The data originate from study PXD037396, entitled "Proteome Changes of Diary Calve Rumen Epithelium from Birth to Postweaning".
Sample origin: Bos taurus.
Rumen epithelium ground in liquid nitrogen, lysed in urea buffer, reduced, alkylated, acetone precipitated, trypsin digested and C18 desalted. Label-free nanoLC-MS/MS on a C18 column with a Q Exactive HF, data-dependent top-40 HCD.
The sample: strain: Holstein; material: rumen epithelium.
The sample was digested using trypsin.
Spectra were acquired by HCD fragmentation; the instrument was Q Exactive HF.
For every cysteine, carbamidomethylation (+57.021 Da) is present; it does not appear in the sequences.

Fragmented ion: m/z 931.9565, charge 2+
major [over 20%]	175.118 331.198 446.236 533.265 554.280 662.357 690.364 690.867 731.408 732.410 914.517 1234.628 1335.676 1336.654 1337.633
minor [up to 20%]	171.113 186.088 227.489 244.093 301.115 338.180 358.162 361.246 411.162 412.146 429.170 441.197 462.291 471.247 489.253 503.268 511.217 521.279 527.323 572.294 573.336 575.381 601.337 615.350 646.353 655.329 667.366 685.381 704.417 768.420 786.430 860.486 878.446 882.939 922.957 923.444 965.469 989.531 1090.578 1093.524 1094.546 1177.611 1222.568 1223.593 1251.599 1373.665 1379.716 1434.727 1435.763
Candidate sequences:
#1 QDGQVTGSTETLISPSSR - confident
Modified residues: none | Formula: C75H127N23O32 | Explained intensity: 31% | Bonds covered: 13 of 17 | Protein: Sciellin (SCEL, A0A3Q1LGF4) | Protein positions: 565-582 | Organism: Bos taurus
Fragment annotation: [(175.118, "y1"), (244.093, "b2"), (301.115, "b3"), (411.162, "b4-H2O"), (412.146, "b4-NH3"), (429.170, "b4"), (446.236, "y4"), (511.217, "b5-NH3"), (533.265, "y5"), (646.353, "y6"), (860.486, "y8"), (922.957, "prec-H2O²⁺"), (923.444, "prec-NH3²⁺"), (989.531, "y9"), (1090.578, "y10"), (1177.611, "y11"), (1234.628, "y12"), (1335.676, "y13"), (1434.727, "y14")]